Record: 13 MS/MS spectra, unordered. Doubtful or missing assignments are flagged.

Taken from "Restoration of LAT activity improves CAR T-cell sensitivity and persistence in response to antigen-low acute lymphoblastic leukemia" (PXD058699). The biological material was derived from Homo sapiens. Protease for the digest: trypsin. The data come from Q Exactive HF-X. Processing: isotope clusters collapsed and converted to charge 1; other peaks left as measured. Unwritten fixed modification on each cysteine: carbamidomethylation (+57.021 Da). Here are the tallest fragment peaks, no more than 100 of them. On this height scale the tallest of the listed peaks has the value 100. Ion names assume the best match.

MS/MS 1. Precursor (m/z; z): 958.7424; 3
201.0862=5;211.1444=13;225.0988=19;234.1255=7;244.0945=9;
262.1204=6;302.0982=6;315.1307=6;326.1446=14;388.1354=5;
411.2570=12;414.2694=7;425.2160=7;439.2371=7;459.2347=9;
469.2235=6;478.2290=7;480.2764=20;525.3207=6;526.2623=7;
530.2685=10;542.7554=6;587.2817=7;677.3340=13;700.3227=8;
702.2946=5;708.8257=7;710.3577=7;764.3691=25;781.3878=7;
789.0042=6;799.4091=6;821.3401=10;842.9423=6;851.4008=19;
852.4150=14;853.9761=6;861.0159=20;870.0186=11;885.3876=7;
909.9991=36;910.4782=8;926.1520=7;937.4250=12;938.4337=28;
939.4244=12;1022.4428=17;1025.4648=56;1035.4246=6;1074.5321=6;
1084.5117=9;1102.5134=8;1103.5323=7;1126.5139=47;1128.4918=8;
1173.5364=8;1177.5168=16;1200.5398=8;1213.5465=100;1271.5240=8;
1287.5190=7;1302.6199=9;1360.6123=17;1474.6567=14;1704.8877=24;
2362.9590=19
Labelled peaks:
- int. AE, 201.0862
- b2+, 225.0988
- int. NF-CO, 234.1255
- int. EN, 244.0945
- int. NF, 262.1204
- int. AEN, 315.1307
- b3+, 326.1446
- b4+, 425.2160
- y3+, 459.2347
- b10-H3PO4++, 478.2290
- b5+, 526.2623
- y4+, 530.2685
- b12-H3PO4++, 587.2817
- y5+, 677.3340
- b14-H3PO4++, 708.8257
- y6+, 764.3691
- b8-H2O+, 781.3878
- y7+, 851.4008
- y8+, 938.4337
- y9+, 1025.4648
- b10-H2O+, 1035.4246
- b11-H3PO4+, 1102.5134
- y10+, 1126.5139
- y11+, 1213.5465
- b12+, 1271.5240
- y12+, 1360.6123
- y13+, 1474.6567
Call: SHTVTTTAS(+79.97)SFAENFSTSSSSFAYDR(+6.02)
Certainty: 40%
Runners-up: SHTVTTTASS(+79.97)FAENFSTSSSSFAYDR(+6.02), probability 35%; SHTVTT(+79.97)TASSFAENFSTSSSSFAYDR(+6.02), probability 10%; SHTVTTT(+79.97)ASSFAENFSTSSSSFAYDR(+6.02), probability 10%
Precursor neutral mass: 2873.205 Da

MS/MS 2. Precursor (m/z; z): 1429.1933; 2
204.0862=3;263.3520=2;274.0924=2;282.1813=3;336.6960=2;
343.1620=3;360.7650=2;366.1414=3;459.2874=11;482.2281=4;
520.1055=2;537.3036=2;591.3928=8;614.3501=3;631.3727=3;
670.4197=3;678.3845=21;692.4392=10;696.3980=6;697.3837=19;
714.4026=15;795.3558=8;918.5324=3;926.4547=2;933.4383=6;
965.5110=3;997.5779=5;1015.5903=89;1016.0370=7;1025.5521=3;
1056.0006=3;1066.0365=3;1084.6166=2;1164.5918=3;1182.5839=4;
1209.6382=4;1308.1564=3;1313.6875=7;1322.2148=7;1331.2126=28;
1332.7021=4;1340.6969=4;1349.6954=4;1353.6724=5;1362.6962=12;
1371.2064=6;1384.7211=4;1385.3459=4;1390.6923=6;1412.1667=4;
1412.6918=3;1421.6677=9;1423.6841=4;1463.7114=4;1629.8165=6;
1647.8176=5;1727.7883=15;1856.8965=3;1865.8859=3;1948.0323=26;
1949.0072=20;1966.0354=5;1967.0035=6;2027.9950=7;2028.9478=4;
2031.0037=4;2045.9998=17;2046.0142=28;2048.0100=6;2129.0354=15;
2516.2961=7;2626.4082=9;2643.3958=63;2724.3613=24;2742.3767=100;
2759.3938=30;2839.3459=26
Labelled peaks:
- b3+, 343.1620
- b5-NH3+, 482.2281
- y5+, 591.3928
- b6-NH3+, 614.3501
- b6+, 631.3727
- y6+, 692.4392
- b7-H3PO4+, 714.4026
- b7-NH3+, 795.3558
- y8+, 918.5324
- y17++, 926.4547
- y9-H2O+, 997.5779
- y9+, 1015.5903
- y10-H3PO4+, 1084.6166
- y10-H2O+, 1164.5918
- y10+, 1182.5839
- y13+, 1463.7114
- y19-H3PO4+, 1948.0323
- y19-H2O+, 2027.9950
- y19+, 2045.9998
- y20-H3PO4+, 2129.0354
- y24-H3PO4+, 2516.2961
Call: QDVVGK(+4.03)T(+79.97)PPSTTVGSHS(+79.97)PPETPVLTR(+6.02)
Certainty: 90%
Runners-up: n/a
Bond coverage: 10 of 25 | Precursor neutral mass: 2856.372 Da

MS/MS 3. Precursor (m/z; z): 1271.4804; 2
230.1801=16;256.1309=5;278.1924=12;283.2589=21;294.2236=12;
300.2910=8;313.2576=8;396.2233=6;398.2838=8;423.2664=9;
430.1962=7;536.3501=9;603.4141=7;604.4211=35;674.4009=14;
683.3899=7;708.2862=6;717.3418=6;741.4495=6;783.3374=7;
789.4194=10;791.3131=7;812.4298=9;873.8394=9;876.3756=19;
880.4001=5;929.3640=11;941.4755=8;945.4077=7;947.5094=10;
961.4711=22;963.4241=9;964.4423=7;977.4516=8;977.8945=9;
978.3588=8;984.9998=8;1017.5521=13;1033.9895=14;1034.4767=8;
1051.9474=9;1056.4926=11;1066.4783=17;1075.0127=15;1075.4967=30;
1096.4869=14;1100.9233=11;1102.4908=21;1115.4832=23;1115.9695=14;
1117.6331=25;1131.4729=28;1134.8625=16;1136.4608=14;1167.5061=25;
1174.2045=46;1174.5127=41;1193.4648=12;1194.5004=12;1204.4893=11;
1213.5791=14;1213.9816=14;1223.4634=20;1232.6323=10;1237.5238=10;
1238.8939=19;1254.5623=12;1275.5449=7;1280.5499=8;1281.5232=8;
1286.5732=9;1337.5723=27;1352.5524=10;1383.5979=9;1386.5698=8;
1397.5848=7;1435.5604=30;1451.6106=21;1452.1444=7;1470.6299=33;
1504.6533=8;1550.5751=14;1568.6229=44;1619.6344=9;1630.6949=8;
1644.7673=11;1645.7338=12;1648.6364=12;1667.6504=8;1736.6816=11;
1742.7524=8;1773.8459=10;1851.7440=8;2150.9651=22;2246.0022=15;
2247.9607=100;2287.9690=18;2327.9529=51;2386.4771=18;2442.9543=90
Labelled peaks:
- y2+, 294.2236
- y3+, 423.2664
- b5+, 430.1962
- y4+, 536.3501
- y5+, 683.3899
- b7+, 708.2862
- y6+, 812.4298
- b9-H3PO4+, 876.3756
- y7+, 941.4755
- b10-H3PO4+, 963.4241
- y8+, 1056.4926
- y18-H3PO4++, 1100.9233
- y19-H3PO4++, 1136.4608
- y10-H3PO4+, 1254.5623
- y10+, 1352.5524
- y11-H3PO4+, 1383.5979
- y12-H3PO4+, 1470.6299
- y12+, 1568.6229
- y14-H3PO4+, 1736.6816
- y15-H3PO4+, 1851.7440
Call: TAAGEYDS(+79.97)VSES(+79.97)EDEEM(+15.99)LEIR(+6.02)
Certainty: 98%
Runners-up: n/a
Bond coverage: 11 of 20 | Precursor neutral mass: 2540.946 Da

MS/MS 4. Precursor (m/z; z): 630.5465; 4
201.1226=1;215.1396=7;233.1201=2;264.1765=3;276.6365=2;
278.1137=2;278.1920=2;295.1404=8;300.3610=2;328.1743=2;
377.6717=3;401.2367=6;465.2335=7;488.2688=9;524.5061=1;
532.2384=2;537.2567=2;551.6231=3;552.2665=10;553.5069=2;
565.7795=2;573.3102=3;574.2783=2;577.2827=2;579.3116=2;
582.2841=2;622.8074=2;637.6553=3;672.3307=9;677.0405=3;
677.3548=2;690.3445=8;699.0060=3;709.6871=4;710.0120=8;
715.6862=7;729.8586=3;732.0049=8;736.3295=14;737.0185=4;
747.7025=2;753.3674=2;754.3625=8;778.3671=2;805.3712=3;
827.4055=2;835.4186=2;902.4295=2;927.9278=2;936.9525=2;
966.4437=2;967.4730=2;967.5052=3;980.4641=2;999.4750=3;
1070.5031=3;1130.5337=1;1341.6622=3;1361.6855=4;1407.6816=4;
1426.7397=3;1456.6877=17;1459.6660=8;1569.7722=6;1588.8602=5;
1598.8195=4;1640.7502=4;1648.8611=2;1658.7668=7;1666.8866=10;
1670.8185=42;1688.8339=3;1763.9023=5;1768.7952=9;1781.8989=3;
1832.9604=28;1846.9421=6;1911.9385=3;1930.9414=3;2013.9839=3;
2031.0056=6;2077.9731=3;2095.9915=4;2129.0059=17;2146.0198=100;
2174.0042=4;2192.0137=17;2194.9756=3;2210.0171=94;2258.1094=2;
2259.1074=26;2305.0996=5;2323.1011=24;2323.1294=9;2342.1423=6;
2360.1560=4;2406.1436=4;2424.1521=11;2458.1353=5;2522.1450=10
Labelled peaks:
- y2+, 278.1920
- b3-H3PO4+, 295.1404
- y19+++, 709.6871
- b17-H3PO4++, 936.9525
- y9+, 967.5052
- b18-H3PO4++, 980.4641
- y13+, 1407.6816
- y15-H2O+, 1648.8611
- y15+, 1666.8866
- y17-H3PO4+, 1832.9604
- y17+, 1930.9414
Call: S(+79.97)PQPVPS(+79.97)PR(+6.02)PQSQPPHSSPSPR(+6.02)
Certainty: 25%
Runners-up: S(+79.97)PQPVPSPR(+6.02)PQS(+79.97)QPPHSSPSPR(+6.02), probability 5%
Precursor neutral mass: 2518.157 Da

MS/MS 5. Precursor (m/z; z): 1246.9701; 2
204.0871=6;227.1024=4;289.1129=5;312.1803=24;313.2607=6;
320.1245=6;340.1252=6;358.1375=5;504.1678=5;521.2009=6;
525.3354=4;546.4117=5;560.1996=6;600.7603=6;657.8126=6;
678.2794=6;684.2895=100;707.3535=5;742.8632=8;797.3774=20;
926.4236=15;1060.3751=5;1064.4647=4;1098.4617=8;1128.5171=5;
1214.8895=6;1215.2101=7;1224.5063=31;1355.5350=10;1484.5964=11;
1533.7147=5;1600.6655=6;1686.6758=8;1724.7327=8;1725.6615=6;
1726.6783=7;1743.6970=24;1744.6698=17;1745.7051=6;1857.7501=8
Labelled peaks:
- b3+, 289.1129
- y2+, 312.1803
- b4-H2O+, 358.1375
- b5-H2O+, 521.2009
- y12-H3PO4++, 678.2794
- y5+, 684.2895
- y6+, 797.3774
- y7+, 926.4236
- y9+, 1098.4617
- y11-H3PO4+, 1224.5063
- y12-H3PO4+, 1355.5350
- y13-H3PO4+, 1484.5964
- y15-H3PO4+, 1686.6758
- y16-H3PO4+, 1743.6970
Call: SNSSYLGSDEMGS(+79.97)GDELPCDMR(+6.02)
Certainty: 99%
Runners-up: n/a
Bond coverage: 6 of 21 | Precursor neutral mass: 2491.926 Da

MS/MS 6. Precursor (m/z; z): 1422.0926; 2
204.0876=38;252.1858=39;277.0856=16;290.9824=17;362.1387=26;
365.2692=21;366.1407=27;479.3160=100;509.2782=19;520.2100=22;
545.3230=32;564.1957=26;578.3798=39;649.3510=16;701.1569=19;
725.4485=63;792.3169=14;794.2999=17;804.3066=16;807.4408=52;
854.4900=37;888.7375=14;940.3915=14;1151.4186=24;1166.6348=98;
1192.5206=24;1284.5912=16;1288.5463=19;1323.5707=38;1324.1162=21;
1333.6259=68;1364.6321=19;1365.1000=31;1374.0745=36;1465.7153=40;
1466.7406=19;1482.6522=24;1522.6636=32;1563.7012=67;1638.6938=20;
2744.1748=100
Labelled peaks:
- y2+, 252.1858
- b3+, 362.1387
- y3+, 365.2692
- y4+, 479.3160
- b5+, 564.1957
- y5+, 578.3798
- y6+, 725.4485
- y7+, 854.4900
- b10+, 1151.4186
- y10+, 1166.6348
- y21-H3PO4++, 1192.5206
- y11+, 1333.6259
- y13+, 1563.7012
Call: DVM(+15.99)SDETNNEETES(+79.97)PSQEFVNITK(+4.03)
Certainty: 95%
Runners-up: n/a
Bond coverage: 12 of 23 | Precursor neutral mass: 2842.171 Da

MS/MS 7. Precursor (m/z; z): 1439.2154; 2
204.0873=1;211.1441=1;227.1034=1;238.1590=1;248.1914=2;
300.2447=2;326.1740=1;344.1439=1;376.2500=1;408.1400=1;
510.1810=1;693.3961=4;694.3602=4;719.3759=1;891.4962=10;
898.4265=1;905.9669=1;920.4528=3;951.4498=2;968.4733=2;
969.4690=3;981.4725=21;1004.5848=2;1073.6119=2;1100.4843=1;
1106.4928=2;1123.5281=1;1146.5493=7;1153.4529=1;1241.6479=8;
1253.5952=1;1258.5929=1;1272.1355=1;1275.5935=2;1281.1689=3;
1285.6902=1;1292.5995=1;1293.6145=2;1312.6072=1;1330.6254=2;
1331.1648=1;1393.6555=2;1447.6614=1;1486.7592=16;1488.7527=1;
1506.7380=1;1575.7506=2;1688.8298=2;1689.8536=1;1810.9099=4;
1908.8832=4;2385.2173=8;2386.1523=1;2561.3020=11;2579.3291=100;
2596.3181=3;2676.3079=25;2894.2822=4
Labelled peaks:
- int. LP, 211.1441
- y2+, 238.1590
- y7+, 693.3961
- y9+, 891.4962
- y10+, 1004.5848
- y11-H3PO4+, 1073.6119
- y25-H3PO4++, 1241.6479
- y26-NH3++, 1330.6254
- b16-H2O+, 1575.7506
- b17-H2O+, 1688.8298
- b17-NH3+, 1689.8536
- y24-H3PO4+, 2385.2173
- y23+, 2386.1523
- y26-H3PO4+, 2579.3291
Call: VTPPPGSGPQNQYGNVLS(+79.97)LPTPTSGLGR(+6.02)
Certainty: 80%
Runners-up: VTPPPGS(+79.97)GPQNQYGNVLSLPTPTSGLGR(+6.02), probability 5%
Precursor neutral mass: 2876.416 Da

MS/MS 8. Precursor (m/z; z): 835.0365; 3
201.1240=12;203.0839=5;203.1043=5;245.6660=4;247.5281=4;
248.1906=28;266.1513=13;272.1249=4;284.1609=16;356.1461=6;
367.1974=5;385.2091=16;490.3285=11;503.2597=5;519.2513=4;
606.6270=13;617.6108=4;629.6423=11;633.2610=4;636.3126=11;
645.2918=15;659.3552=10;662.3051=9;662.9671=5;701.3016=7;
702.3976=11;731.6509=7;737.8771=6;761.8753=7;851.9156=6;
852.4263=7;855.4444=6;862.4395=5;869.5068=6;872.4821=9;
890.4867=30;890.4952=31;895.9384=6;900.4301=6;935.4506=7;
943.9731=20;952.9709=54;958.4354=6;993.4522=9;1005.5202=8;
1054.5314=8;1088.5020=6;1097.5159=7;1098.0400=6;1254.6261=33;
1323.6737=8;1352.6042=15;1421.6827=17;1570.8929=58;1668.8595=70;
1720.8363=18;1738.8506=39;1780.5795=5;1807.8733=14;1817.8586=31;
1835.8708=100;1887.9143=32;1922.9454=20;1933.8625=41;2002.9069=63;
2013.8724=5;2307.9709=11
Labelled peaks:
- b2+, 201.1240
- y3++, 245.6660
- int. DGV, 272.1249
- b3-H2O+, 284.1609
- b4-H2O+, 385.2091
- y3+, 490.3285
- y8++, 503.2597
- y10++, 636.3126
- y7-H2O+, 872.4821
- y7+, 890.4867
- y8+, 1005.5202
- y15-H3PO4+, 1738.8506
- y17-H3PO4+, 2002.9069
Call: LSTTPS(+79.97)PT(+79.97)SSLHEDGVEDFR(+6.02)R(+6.02)
Certainty: 20%
Runners-up: LSTTPS(+79.97)PTS(+79.97)SLHEDGVEDFR(+6.02)R(+6.02), probability 15%; LSTTPS(+79.97)PTSS(+79.97)LHEDGVEDFR(+6.02)R(+6.02), probability 15%; LSTT(+79.97)PSPTS(+79.97)SLHEDGVEDFR(+6.02)R(+6.02), probability 5%
Precursor neutral mass: 2502.088 Da

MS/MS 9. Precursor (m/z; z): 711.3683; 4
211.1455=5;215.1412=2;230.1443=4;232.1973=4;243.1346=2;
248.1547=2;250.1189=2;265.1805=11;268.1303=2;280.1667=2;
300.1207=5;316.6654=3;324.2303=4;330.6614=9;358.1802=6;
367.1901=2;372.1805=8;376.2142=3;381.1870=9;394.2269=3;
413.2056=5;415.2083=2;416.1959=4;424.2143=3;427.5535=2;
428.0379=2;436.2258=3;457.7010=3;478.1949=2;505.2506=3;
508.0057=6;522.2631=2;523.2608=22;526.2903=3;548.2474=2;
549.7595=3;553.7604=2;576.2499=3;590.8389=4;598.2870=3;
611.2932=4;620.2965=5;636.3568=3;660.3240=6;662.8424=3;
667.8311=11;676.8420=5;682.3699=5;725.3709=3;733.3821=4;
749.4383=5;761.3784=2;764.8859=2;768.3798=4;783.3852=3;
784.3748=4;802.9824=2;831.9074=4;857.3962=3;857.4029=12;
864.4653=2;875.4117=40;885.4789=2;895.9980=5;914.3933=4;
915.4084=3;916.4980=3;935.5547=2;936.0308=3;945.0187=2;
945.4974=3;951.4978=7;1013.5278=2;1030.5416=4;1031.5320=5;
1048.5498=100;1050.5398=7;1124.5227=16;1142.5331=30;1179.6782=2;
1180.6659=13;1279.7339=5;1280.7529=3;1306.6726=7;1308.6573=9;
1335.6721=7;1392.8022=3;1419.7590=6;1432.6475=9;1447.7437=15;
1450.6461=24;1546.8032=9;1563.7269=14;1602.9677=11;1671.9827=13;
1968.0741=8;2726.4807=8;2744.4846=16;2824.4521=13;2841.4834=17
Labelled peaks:
- int. PL, 211.1455
- int. LE-CO, 215.1412
- int. VK(+4.03), 232.1973
- int. LE, 243.1346
- y2-NH3+, 248.1547
- y2+, 265.1805
- int. PSD, 300.1207
- int. PLL, 324.2303
- b6++, 330.6614
- b7-H2O++, 372.1805
- y3-H2O+, 376.2142
- b7++, 381.1870
- y3+, 394.2269
- int. PSDL, 413.2056
- y7-NH3++, 424.2143
- b5-H2O+, 505.2506
- b5+, 523.2608
- int. PSDLL, 526.2903
- int. PTS(+79.97)PL, 576.2499
- y10++, 590.8389
- b12-H3PO4++, 620.2965
- y5+, 636.3568
- b6+, 660.3240
- b13-H3PO4++, 676.8420
- b14-H3PO4++, 733.3821
- y6+, 749.4383
- b7+, 761.3784
- b15++, 831.9074
- b8-H2O+, 857.3962
- y7+, 864.4653
- b8+, 875.4117
- y15++, 885.4789
- y17-H3PO4++, 935.5547
- y8+, 951.4978
- y9-H2O+, 1030.5416
- y9-NH3+, 1031.5320
- y9+, 1048.5498
- b11-H3PO4+, 1142.5331
- y10+, 1180.6659
- y11+, 1279.7339
- y12+, 1392.8022
- b13-H2O+, 1432.6475
- b13+, 1450.6461
- b14+, 1563.7269
- y14+, 1602.9677
- y15-H3PO4+, 1671.9827
- y17+, 1968.0741
Call: R(+6.02)TGSDHTNPTS(+79.97)PLLVK(+4.03)PSDLLEENK(+4.03)
Certainty: 95%
Runners-up: n/a
Bond coverage: 16 of 24 | Precursor neutral mass: 2841.444 Da

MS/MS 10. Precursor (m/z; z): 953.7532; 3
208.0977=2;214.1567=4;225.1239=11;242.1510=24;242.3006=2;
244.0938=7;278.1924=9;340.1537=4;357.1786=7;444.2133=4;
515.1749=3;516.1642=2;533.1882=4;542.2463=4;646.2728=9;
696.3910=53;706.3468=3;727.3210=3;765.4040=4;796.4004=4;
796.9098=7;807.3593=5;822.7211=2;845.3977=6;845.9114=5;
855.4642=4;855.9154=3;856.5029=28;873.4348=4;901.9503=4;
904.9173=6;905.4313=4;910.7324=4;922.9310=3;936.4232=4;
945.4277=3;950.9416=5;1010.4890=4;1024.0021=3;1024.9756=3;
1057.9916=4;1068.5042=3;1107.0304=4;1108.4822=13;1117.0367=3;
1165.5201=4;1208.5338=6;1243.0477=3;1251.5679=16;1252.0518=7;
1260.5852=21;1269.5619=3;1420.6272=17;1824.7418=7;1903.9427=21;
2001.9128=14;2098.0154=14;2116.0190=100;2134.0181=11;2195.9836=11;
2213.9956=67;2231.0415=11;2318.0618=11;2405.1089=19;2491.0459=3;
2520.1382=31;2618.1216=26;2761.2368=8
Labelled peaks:
- a2+, 214.1567
- b2-NH3+, 225.1239
- b2+, 242.1510
- int. QD, 244.0938
- y2+, 278.1924
- b3-NH3+, 340.1537
- b3+, 357.1786
- b4+, 444.2133
- b6+, 646.2728
- y6+, 696.3910
- y7-H3PO4+, 765.4040
- y16-H3PO4++, 873.4348
- y17-H3PO4++, 901.9503
- y17++, 950.9416
- y22++, 1208.5338
- y23-H2O++, 1243.0477
- y23++, 1252.0518
- y24-H3PO4++, 1260.5852
- y18-H3PO4+, 1903.9427
- y18+, 2001.9128
- y20-H3PO4+, 2116.0190
- y20-H2O+, 2195.9836
- y20+, 2213.9956
- y21-H3PO4+, 2231.0415
- y22-H3PO4+, 2318.0618
- y23-H3PO4+, 2405.1089
- y24-H3PO4+, 2520.1382
- y24+, 2618.1216
Call: LQDSSDPDTGSEEEGSSR(+6.02)LS(+79.97)PPHSPR(+6.02)
Certainty: 65%
Runners-up: LQDSSDPDTGSEEEGSS(+79.97)R(+6.02)LSPPHSPR(+6.02), probability 15%; LQDSSDPDTGSEEEGS(+79.97)SR(+6.02)LSPPHSPR(+6.02), probability 10%
Precursor neutral mass: 2858.238 Da

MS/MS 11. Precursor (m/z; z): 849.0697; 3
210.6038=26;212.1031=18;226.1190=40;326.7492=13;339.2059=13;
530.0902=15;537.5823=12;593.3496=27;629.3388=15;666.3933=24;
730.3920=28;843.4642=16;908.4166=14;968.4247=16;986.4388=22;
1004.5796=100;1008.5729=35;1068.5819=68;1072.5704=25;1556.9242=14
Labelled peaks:
- int. PQL, 339.2059
- y5+, 629.3388
- y6-CH4SO+, 666.3933
- y6+, 730.3920
- y7+, 843.4642
- b15++, 908.4166
- b8-H2O+, 968.4247
- b8+, 986.4388
- y9-CH4SO+, 1004.5796
- y9+, 1068.5819
Call: EQTLHT(+79.97)PVMMQTPQLTSTIM(+15.99)R(+6.02)
Certainty: 70%
Runners-up: EQT(+79.97)LHTPVMMQTPQLTSTIM(+15.99)R(+6.02), probability 20%
Precursor neutral mass: 2544.187 Da

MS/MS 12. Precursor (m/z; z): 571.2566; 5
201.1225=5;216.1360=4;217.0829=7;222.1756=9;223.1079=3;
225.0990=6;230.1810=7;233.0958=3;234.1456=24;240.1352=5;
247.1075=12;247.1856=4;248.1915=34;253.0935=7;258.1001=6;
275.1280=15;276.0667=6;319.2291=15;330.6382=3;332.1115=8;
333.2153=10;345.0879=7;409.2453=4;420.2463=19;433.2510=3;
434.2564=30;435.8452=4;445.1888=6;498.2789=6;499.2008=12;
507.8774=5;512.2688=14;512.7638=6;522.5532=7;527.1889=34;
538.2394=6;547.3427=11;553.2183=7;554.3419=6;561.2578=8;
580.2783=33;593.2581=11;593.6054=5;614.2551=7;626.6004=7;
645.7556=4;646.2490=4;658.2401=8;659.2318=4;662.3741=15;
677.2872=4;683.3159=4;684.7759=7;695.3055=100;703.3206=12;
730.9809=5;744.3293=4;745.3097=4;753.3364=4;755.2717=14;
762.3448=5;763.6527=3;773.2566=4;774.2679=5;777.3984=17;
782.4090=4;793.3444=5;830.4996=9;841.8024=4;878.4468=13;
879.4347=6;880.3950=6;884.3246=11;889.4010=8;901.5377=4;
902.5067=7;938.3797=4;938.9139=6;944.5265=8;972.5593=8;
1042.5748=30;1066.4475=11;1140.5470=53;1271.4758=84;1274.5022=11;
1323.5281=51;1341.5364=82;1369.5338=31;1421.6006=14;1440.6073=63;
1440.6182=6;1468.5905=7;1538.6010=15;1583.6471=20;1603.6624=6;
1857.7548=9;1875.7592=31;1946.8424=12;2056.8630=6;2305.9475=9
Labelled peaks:
- y2-H2O+, 230.1810
- y2+, 248.1915
- b2+, 275.1280
- y3+, 319.2291
- y4+, 434.2564
- y5+, 547.3427
- b4+, 553.2183
- y6+, 662.3741
- b18+++, 730.9809
- b6+, 755.2717
- y7+, 777.3984
- y8+, 878.4468
- b7+, 884.3246
- b15-H3PO4++, 889.4010
- b15++, 938.3797
- b16-H3PO4++, 938.9139
- b15-H2O+, 1857.7548
- b15+, 1875.7592
- b19+, 2305.9475
Call: HHYDSDEK(+4.03)S(+79.97)ETR(+6.02)ENGVTDDLDAPK(+4.03)
Certainty: 80%
Runners-up: HHYDSDEK(+4.03)SET(+79.97)R(+6.02)ENGVTDDLDAPK(+4.03), probability 20%
Precursor neutral mass: 2851.247 Da

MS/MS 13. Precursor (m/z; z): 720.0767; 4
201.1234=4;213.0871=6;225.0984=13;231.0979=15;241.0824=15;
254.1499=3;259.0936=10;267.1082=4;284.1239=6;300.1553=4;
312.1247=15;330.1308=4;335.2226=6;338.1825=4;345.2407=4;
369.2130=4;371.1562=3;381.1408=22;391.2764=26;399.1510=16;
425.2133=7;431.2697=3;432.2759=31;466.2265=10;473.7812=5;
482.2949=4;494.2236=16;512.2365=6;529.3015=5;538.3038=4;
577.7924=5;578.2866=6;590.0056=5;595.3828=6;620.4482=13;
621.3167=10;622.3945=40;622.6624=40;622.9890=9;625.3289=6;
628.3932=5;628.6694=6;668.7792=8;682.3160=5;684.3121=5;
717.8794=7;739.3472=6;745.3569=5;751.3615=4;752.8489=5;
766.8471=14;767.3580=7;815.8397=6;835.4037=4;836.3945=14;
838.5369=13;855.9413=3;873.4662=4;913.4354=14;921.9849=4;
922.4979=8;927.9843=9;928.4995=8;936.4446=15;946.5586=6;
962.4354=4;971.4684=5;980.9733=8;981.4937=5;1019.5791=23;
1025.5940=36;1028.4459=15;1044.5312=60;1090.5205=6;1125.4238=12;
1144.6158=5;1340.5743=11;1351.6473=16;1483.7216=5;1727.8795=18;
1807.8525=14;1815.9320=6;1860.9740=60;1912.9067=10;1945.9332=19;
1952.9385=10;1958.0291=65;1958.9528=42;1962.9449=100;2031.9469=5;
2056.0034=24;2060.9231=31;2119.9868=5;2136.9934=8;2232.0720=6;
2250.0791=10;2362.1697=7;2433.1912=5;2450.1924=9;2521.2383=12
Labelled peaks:
- a2+, 231.0979
- b2-H2O+, 241.0824
- b2+, 259.0936
- b3+, 330.1308
- int. LSH, 338.1825
- y6-H3PO4++, 345.2407
- y3+, 391.2764
- b4-H2O+, 399.1510
- b8-H2O++, 425.2133
- y8-H3PO4++, 473.7812
- b5-H2O+, 512.2365
- y9-H2O++, 577.7924
- y9-NH3++, 578.2866
- y5+, 620.4482
- y10-H3PO4++, 621.3167
- y14-H3PO4++, 836.3945
- y16-H3PO4++, 913.4354
- b9-H2O+, 936.4446
- y8-H3PO4+, 946.5586
- y16++, 962.4354
- y8+, 1044.5312
- b11-H2O+, 1090.5205
- b24-NH3++, 1340.5743
- y12-H3PO4+, 1483.7216
- y17-H3PO4+, 1912.9067
- y19-H3PO4+, 2136.9934
- y20-H3PO4+, 2250.0791
- y22-H3PO4+, 2450.1924
- y23-H3PO4+, 2521.2383
Call: EEASLLSHSPGTSNQS(+79.97)QPCS(+79.97)PK(+4.03)PIR(+6.02)
Certainty: 80%
Runners-up: EEASLLSHSPGTS(+79.97)NQSQPCS(+79.97)PK(+4.03)PIR(+6.02), probability 10%; EEASLLSHSPGT(+79.97)SNQSQPCS(+79.97)PK(+4.03)PIR(+6.02), probability 5%
Precursor neutral mass: 2876.278 Da